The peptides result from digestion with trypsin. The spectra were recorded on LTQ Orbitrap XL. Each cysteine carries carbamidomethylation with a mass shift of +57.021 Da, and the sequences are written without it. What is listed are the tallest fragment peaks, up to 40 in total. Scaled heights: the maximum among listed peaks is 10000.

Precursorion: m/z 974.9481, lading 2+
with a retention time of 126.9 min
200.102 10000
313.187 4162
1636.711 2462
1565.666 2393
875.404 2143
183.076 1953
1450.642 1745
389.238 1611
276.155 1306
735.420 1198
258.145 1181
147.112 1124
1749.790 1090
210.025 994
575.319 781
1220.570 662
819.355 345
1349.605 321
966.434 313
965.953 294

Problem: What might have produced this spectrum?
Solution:
  AQLADTEEDHTYWLEK | 0.99

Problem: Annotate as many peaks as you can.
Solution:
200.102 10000 [b2+]
313.187 4162 [b3+]
1636.711 2462 [y13+]
1565.666 2393 [y12+]
875.404 2143 [y14++]
183.076 1953 [b2-NH3+]
1450.642 1745 [y11+]
389.238 1611 [y3+]
276.155 1306 [y2+]
735.420 1198 [?]
258.145 1181 [y2-H2O+]
147.112 1124 [y1+]
1749.790 1090 [y14+]
210.025 994 [?]
575.319 781 [y4+]
1220.570 662 [?]
819.355 345 [?]
1349.605 321 [y10+]
966.434 313 [precursor-NH3++]
965.953 294 [?]